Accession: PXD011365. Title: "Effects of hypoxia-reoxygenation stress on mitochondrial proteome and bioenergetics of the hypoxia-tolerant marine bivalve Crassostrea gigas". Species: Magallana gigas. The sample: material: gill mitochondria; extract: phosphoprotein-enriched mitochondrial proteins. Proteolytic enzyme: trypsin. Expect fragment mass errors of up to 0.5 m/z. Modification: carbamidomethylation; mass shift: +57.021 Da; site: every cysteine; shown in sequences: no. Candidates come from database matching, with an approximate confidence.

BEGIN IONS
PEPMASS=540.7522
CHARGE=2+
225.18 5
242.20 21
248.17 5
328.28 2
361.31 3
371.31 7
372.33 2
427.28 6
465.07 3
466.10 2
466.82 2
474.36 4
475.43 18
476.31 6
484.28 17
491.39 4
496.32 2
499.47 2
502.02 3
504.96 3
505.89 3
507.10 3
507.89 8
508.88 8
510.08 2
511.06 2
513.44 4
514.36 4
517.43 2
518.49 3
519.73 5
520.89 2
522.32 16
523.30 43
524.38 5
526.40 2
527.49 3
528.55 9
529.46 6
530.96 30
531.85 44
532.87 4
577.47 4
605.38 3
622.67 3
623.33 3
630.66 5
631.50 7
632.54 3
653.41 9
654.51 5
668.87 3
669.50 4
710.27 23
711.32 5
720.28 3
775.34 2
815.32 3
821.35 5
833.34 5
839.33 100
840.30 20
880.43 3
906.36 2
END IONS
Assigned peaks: 361.31 -> y3, 623.33 -> y5, 710.27 -> y6, 839.33 -> y7, 484.28 -> y8++, 242.20 -> b2, 371.31 -> b3, 720.28 -> b6, 906.36 -> b8, 821.35 -> y7-H2O, 475.43 -> y8-H2O++, 225.18 -> b2-NH3, 531.85 -> parent-H2O++, 372.33 -> b3 isotope, 711.32 -> y6 isotope, 840.30 -> y7 isotope
Suggested sequence: IQESM(ox)DSVR
Confidence: 99%
Molecular formula: C42H73N13O18S; Order not fixed by the main ion series: M5-D6, S7-V8